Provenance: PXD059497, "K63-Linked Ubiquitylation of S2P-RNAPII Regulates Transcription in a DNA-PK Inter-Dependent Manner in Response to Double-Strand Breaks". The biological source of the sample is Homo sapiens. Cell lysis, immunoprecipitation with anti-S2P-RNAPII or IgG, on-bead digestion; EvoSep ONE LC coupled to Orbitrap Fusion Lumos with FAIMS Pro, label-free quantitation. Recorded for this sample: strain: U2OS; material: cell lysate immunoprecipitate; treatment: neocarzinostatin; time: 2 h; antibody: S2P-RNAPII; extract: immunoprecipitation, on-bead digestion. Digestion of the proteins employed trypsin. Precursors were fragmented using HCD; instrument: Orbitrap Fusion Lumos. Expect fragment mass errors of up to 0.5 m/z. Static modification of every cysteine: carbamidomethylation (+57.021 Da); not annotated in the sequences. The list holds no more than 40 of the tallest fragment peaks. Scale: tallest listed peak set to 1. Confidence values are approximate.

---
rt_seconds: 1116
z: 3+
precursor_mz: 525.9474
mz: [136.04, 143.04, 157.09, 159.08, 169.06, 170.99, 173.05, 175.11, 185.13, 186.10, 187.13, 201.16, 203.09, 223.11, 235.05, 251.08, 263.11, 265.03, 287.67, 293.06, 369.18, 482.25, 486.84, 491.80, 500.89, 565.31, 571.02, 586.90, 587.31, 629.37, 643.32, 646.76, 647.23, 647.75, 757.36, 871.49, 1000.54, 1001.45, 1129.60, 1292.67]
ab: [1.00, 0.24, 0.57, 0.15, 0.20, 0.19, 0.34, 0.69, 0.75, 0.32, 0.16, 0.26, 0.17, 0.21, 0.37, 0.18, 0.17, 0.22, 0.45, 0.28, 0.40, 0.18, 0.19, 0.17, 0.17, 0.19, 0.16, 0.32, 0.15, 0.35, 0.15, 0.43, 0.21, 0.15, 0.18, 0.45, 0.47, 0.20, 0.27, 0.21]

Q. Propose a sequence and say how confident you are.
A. IAVYEEGGKFIGHR (0.99)

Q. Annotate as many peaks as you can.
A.
* 136.04 = imm. Y
* 185.13 = b2
* 175.11 = y1
* 157.09 = a2 or y1-H2O
* 1000.54 = y9
* 871.49 = y8
* 646.76 = y11²⁺
* 369.18 = y3
* 629.37 = y5
* 1129.60 = y10
* 1292.67 = y11
* 1001.45 = y9 M+1
* 565.31 = y10²⁺
* 757.36 = y6
* 482.25 = y4
* 491.80 = y9-H2O²⁺
* 500.89 = y9²⁺

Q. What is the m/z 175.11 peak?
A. The peak at m/z 175.11 is y1: the last residue (R), charge 1+.

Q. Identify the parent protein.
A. 1-phosphatidylinositol 4,5-bisphosphate phosphodiesterase beta-1 (PLCB1, Q9NQ66), residues 747 to 760.

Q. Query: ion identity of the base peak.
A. m/z 136.04 = imm. Y; the immonium ion of tyrosine.

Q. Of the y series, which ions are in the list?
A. y1, y3, y4, y5, y6, y8, y9, y10 and y11.